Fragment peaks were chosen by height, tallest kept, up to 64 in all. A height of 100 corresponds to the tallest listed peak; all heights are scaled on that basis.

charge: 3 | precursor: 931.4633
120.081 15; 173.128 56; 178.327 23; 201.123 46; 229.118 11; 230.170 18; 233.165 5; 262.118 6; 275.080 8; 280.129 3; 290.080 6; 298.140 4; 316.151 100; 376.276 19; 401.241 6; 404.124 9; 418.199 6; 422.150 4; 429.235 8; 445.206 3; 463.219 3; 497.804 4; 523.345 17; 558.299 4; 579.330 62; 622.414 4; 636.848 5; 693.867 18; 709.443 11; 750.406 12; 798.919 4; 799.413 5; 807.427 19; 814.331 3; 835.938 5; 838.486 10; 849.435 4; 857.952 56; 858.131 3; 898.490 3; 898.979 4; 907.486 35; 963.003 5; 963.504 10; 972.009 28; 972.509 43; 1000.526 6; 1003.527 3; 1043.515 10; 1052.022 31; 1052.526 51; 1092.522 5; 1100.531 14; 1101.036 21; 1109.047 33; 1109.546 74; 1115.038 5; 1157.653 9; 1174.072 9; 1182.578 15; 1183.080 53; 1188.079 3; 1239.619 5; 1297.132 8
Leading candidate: SLDLFNC[Carbamidomethyl]EVTNLNDYRESVFK[TMT6plex]
P(correct): 0.99
Modified residues: carbamidomethylation on C7 and a TMT 6/10/11-plex tag on K21 | Chemical formula: C120[13C]4H191N30[15N]O40S | Share of listed intensity explained: 86% | Cleavages seen: 18 of 20 | Protein match: Acidic leucine-rich nuclear phosphoprotein 32 family member B (ANP32B, Q92688) | Species: Homo sapiens | Observed mass: 2791.368 Da | Stretches of unproven order: S1-L2, Y15-R16
Interpreted peaks:
imm(F)	120.081
a2	173.128
b2	201.123
internal LD	229.118
intact tag	230.170
internal FN	262.118
internal NC[Carbamidomethyl]	275.080
internal C[Carbamidomethyl]E	290.080
b3-18	298.140
b3	316.151
y1	376.276
a4	401.241
internal NC[Carbamidomethyl]E	404.124
internal FNC[Carbamidomethyl]	422.150
b4	429.235
internal ESVF	463.219
y2	523.345
b5-18	558.299
y7^2	579.330
y3	622.414
y8^2	636.848
y9^2	693.867
y4	709.443
y10^2	750.406
y11-17^2	798.919
y11^2	807.427
y5	838.486
y12-17^2	849.435
y12^2	857.952
y13-17^2	898.979
y13^2	907.486
y14-18^2	963.003
y14-17^2	963.504
y14^2	972.009
y14^2 isotope	972.509
y15-17^2	1043.515
y15^2	1052.022
y15^2 isotope	1052.526
y16-17^2	1100.531
y16-17^2 isotope	1101.036
y16^2	1109.047
y16^2 isotope	1109.546
y7	1157.653
y17-17^2	1174.072
y17^2	1182.578

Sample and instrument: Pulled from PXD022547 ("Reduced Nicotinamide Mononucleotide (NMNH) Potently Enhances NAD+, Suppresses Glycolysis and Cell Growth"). Sample organism: Homo sapiens. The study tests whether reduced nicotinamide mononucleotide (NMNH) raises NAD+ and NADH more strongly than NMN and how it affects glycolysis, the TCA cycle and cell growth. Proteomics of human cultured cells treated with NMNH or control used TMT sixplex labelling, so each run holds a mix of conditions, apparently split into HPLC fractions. Proteins extracted in 8 M urea, reduced, alkylated, trypsin digested 14 h, TMT sixplex labelled, pooled, desalted, HPLC fractionated; nano-LC-MS/MS on Orbitrap Fusion Lumos in data-dependent acquisition. Sample conditions: material: cultured cells. The digesting enzyme was trypsin. Setup: Orbitrap Fusion Lumos, HCD.